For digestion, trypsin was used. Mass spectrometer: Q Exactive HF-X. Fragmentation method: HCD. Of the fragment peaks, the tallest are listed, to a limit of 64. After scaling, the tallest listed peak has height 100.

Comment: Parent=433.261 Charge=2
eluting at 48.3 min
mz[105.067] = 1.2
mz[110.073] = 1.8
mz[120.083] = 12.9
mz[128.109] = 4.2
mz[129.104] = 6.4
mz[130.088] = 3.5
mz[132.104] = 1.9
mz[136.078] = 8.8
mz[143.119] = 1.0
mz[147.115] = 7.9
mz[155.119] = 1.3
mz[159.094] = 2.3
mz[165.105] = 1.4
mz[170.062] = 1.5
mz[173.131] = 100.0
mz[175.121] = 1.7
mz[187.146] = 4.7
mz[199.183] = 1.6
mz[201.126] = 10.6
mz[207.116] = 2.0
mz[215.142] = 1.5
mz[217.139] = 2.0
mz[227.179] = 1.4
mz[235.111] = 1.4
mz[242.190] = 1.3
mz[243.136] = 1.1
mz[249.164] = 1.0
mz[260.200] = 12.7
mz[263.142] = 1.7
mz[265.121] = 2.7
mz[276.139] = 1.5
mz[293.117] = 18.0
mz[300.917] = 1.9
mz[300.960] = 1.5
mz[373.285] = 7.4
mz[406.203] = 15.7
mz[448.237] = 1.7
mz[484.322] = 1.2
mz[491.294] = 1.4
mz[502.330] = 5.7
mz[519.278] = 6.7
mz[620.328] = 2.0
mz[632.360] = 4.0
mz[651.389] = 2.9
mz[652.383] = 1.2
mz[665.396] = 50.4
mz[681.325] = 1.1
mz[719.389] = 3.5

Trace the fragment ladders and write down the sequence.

Precursor m/z = 433.261, charge = 2+, neutral mass = 864.507 Da.

For the y series, read from the C-terminus and start from water plus a proton (19.018):
y1 147.115: +128.097 = K
y2 260.200: +113.085 = L/I
y3 373.285: +113.085 = L/I
y4 502.330: +129.045 = E
y5 665.396: +163.066 = Y
Intact peptide (MH+) less the final y ion: 200.12 = possibly L/I + S, or T + V (order not shown)

Result: <200.12>YELLK, incomplete where a mass is shown. Read L as L or I.

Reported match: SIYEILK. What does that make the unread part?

200.12 = SI (calculated 200.116)
Whole peptide: calculated 864.496 Da, measured 864.507.

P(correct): 99%
Identified fragments:
129.10 y1-H2O+
130.09 y1-NH3+
136.08 imm Y
147.12 y1+
173.13 a2+
199.18 IL-CO internal
201.13 b2+
215.14 EI-CO internal
227.18 IL internal
242.19 y2-H2O+
243.14 EI internal
260.20 y2+
265.12 YE-CO internal
293.12 YE internal
373.29 y3+
406.20 IYE internal
484.32 y4-H2O+
502.33 y4+
665.40 y5+
Looks chimeric with: FSIAWSR (2+, m/z 433.73): y1+ 175.12, b2+ 235.11, y3+ 448.24, y4+ 519.28, y5+ 632.36, y6+ 719.39